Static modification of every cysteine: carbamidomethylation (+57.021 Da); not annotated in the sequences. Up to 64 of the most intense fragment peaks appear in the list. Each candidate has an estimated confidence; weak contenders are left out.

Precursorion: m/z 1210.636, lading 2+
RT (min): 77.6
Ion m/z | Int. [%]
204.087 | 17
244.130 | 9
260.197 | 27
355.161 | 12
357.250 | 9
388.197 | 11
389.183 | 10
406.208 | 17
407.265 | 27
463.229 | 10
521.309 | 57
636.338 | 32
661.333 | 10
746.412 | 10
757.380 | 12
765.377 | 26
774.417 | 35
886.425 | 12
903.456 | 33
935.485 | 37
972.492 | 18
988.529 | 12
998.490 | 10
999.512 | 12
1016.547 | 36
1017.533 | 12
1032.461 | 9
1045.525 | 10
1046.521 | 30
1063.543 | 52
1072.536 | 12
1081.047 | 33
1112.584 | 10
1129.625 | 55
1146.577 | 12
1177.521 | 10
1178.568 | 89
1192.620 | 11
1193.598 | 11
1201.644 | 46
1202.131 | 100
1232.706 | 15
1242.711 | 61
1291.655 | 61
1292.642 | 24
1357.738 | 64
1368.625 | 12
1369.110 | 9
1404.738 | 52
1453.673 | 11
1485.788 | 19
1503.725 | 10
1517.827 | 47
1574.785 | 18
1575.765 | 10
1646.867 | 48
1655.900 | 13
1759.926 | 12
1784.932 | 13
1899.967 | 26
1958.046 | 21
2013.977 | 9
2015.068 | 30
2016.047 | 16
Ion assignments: 260.197 (y2) | 388.197 (b3-H2O) | 389.183 (b3-NH3) | 406.208 (b3) | 407.265 (y3) | 463.229 (b4) | 521.309 (y4) | 636.338 (y5) | 661.333 (b6) | 757.380 (b7-NH3) | 765.377 (y6) | 774.417 (b7) | 886.425 (b8-NH3) | 903.456 (b8) | 935.485 (y8) | 999.512 (b9-NH3) | 1016.547 (b9) | 1045.525 (y9-H2O) | 1046.521 (y9-NH3) | 1063.543 (y9) | 1072.536 (b19-NH3 2+) | 1081.047 (b19 2+) | 1129.625 (b10) | 1178.568 (y10) | 1201.644 (precursor-H2O 2+) | 1202.131 (precursor-NH3 2+) | 1242.711 (b11) | 1291.655 (y11) | 1357.738 (b12) | 1404.738 (y12) | 1485.788 (b13) | 1517.827 (y13) | 1646.867 (y14) | 1655.900 (b15) | 1784.932 (b16) | 1899.967 (b17) | 1958.046 (y17) | 2015.068 (y18)
Suggested sequence: KYNGPTLELLIDQGLEDNFLK
Match confidence: near certain
Not ruled out: none found
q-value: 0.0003
Species: Psylliodes chrysocephalus
Neutral mass: 2419.257 Da

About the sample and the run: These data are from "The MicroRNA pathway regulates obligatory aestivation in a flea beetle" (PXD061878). Sample source (organism): Psylliodes chrysocephalus. The sample: material: whole body, adult females (pool of 4). The proteins underwent trypsin digestion. MS instrument: Q Exactive | fragmentation: HCD.